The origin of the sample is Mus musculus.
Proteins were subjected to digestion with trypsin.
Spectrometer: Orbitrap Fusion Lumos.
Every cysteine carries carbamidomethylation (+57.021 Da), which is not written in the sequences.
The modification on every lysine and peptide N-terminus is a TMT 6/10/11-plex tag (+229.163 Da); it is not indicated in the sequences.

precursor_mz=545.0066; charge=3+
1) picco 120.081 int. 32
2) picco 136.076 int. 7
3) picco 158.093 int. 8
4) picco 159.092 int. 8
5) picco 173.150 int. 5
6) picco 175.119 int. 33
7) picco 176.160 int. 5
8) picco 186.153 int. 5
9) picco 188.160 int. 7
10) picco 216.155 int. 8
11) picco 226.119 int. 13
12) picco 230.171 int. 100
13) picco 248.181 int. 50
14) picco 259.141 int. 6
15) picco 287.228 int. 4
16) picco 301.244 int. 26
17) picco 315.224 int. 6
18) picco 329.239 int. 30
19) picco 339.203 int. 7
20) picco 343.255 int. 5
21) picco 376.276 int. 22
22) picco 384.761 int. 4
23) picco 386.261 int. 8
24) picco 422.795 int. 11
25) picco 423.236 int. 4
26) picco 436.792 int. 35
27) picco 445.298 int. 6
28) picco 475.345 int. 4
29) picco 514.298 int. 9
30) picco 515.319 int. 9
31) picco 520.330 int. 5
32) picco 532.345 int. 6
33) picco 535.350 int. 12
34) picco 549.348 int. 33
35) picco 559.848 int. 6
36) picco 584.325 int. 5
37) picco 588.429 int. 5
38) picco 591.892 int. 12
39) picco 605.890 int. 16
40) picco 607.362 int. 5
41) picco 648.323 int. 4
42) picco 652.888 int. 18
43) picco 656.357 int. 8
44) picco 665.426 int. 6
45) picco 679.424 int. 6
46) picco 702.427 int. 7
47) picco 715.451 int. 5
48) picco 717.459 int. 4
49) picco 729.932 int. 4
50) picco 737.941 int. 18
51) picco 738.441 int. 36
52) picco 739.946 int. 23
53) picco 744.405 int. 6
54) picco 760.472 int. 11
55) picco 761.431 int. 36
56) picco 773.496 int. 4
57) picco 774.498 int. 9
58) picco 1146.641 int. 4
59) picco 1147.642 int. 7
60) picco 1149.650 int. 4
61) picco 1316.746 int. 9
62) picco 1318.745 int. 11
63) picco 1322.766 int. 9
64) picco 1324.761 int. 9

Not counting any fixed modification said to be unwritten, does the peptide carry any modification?
The answer is no.

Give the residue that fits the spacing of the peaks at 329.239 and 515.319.
Peak-to-peak difference 186.080; matches tryptophan (W), residue mass 186.079.

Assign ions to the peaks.
imm(F) 120.081; y1-NH3 158.093; imm(W) 159.092; y1 175.119; cleaved tag 230.171; y2-NH3 259.141; a1 301.244; b1 329.239; int PQL 339.203; y3 423.236; b3++ 436.792; b2 515.319; b5++ 549.348; y7++ 559.848; b6++ 605.890; y8++ 652.888; b7++ 679.424; y6-NH3 744.405; y6 761.431

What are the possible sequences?
VWKPQLFTR [99%]

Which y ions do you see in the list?
y1, y3, y6, y7 and y8.

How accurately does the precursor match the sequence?
The calculated value is m/z 545.0045, and the resulting error is +3.8 ppm.